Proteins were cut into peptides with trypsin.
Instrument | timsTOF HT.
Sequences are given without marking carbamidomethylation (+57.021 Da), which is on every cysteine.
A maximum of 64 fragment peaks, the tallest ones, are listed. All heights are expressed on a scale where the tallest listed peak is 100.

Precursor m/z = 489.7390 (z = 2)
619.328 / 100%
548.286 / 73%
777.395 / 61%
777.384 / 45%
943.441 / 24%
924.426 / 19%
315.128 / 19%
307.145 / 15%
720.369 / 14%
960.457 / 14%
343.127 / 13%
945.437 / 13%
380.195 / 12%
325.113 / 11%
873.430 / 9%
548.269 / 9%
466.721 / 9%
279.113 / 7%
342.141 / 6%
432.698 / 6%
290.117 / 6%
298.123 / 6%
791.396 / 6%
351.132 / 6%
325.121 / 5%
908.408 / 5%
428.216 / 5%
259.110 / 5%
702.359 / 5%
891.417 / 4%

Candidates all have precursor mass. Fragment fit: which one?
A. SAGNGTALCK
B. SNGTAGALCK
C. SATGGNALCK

The answer is B, SNGTAGALCK. A count of matched b and y ions gives 1 for A, 5 for B and 1 for C.

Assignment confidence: almost certain
Fragment annotation: {"307.145": "y2", "548.286": "y5", "619.328": "y6", "720.369": "y7", "777.395": "y8", "290.117": "y2-17", "702.359": "y7-18", "380.195": "y8-18(2+)", "873.430": "y9-18", "342.141": "b4-18", "343.127": "b4-17"}